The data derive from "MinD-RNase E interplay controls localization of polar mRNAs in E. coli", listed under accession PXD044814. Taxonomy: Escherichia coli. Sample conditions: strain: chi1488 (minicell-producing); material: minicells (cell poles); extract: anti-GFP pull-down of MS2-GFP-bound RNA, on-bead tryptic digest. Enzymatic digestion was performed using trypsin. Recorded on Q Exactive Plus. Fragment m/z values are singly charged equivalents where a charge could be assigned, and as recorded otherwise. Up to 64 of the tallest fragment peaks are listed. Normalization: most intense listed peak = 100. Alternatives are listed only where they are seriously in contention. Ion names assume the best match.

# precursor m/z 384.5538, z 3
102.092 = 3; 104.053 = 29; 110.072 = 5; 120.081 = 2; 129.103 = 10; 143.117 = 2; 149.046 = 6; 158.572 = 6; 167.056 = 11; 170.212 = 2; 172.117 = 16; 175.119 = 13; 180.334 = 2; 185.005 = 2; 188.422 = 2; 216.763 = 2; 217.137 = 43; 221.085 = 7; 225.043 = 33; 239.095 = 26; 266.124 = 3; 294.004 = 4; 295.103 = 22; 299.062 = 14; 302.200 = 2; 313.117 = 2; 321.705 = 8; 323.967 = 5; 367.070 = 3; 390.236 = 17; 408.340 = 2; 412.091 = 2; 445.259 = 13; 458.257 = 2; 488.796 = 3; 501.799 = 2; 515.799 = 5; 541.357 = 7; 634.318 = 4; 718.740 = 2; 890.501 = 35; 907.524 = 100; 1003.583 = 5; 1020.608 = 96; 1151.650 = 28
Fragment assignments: y1 (175.119), y4 (541.357), y5(2+) (321.705), y6(2+) (390.236), y7 (907.524), y8 (1020.608), y7-NH3 (890.501), y7-H2O(2+) (445.259), y8-NH3 (1003.583), y8-H2O(2+) (501.799), a2 (217.137), p (1151.650), internal QH (266.124), immonium M (104.053), immonium H (110.072)
Best candidate: MLQHTPIRR [confident]
Modifications: none | Elemental formula: C49H86N18O12S | Calculated mass: 1150.6393 Da | Precursor error: +0.2 ppm | Bond coverage: 6 of 8 | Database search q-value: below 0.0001 | Protein: 7alpha-hydroxysteroid dehydrogenase (hdhA, P0AET9) | Location: 209-217 | Observed mass: 1150.640 Da | Order taken from the database: P6-R8